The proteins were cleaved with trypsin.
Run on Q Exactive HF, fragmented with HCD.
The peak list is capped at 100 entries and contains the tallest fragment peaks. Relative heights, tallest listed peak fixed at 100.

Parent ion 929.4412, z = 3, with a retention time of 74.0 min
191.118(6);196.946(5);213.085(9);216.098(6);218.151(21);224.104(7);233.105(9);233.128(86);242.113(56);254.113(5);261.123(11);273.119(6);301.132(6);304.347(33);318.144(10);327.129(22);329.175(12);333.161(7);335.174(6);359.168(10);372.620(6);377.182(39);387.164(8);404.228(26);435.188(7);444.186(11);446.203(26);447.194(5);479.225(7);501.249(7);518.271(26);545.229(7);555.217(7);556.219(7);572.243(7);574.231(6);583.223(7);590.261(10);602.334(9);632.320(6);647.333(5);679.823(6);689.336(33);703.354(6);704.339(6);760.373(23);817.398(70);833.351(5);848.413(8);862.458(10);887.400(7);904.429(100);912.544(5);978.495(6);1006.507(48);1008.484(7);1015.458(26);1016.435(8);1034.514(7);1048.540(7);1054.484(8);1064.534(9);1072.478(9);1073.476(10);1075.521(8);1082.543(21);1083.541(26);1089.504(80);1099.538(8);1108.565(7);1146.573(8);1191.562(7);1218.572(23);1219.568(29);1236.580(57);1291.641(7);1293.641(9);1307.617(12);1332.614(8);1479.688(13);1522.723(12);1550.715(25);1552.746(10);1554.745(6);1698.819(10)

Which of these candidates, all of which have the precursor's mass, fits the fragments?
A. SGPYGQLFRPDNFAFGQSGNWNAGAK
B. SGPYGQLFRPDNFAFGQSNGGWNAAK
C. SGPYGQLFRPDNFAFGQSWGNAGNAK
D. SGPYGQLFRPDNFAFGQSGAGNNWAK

Final answer: D, SGPYGQLFRPDNFAFGQSGAGNNWAK. How many b and y ions does each candidate match? 16 for A, 15 for B, 15 for C and 20 for D.

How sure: confident
Annotated peaks:
* 213.085 = internal PD
* 216.098 = internal QS
* 218.151 = y2
* 224.104 = b3-H2O
* 233.128 = internal PY-CO
* 242.113 = b3
* 261.123 = internal PY
* 273.119 = internal GQS
* 318.144 = internal GPY
* 327.129 = internal PDN
* 387.164 = b4-H2O
* 404.228 = y3
* 444.186 = b5-H2O
* 446.203 = internal PYGQ
* 501.249 = y4-NH3
* 518.271 = y4
* 572.243 = b6-H2O
* 590.261 = b6
* 632.320 = y5
* 689.336 = y6
* 703.354 = b7
* 760.373 = y7
* 817.398 = y8
* 887.400 = y9-NH3
* 904.429 = y9
* 1006.507 = b9
* 1015.458 = y10-NH3
* 1072.478 = y11-NH3
* 1073.476 = y11-NH3 M+1
* 1089.504 = y11
* 1191.562 = y22++
* 1218.572 = b11
* 1219.568 = y12-NH3
* 1236.580 = y12
* 1307.617 = y13
* 1332.614 = b12
* 1479.688 = b13
* 1550.715 = b14